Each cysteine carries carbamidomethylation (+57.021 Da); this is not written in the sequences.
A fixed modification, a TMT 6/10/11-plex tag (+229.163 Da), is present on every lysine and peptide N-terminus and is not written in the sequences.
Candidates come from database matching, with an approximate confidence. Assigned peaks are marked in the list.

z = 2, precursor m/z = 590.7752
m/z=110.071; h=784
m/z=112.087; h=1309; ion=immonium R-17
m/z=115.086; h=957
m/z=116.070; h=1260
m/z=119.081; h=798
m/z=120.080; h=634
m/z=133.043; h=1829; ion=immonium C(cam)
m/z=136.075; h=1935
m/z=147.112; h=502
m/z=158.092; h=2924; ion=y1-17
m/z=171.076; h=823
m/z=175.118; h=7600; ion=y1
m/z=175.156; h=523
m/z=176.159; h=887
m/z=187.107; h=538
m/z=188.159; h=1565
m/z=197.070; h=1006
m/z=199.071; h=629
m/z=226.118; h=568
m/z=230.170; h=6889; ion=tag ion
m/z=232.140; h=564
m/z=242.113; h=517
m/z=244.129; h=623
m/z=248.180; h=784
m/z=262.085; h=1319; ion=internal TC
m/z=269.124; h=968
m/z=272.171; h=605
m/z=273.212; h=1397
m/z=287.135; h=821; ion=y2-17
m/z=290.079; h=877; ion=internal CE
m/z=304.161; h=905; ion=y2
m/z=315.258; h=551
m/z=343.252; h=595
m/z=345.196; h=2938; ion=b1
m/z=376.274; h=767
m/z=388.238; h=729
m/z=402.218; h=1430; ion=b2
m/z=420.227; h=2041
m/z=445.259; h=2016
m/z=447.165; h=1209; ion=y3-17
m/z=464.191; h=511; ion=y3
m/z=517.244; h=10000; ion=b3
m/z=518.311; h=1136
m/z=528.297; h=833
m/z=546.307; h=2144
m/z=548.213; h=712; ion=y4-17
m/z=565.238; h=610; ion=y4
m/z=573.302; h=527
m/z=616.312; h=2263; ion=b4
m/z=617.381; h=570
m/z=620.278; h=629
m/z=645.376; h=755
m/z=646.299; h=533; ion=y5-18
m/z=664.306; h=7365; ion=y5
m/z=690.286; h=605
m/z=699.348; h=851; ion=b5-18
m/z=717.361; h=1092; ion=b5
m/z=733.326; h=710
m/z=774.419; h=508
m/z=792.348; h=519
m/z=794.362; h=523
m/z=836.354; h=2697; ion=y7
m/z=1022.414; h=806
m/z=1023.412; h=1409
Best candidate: DGN[+0.9840]VTCER (99%)
Theoretical neutral mass: 1179.5393 Da | Mass error: -2.9 ppm | Backbone bonds with an ion: 7 of 7 | Protein match: Fascin (FSCN1, Q16658) | Location: 75-82 | Order taken from the database: none

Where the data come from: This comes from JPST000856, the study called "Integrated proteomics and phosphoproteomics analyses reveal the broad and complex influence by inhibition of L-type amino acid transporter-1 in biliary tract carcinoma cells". The sample derives from Homo sapiens. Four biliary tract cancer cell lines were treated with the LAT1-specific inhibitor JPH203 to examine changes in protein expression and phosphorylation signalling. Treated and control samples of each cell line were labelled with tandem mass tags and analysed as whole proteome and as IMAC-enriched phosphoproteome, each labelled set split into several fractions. Recorded for this sample: strain: KKU-100; material: biliary tract cancer cells; extract: whole proteome. Protease: trypsin. Measured on Q Exactive.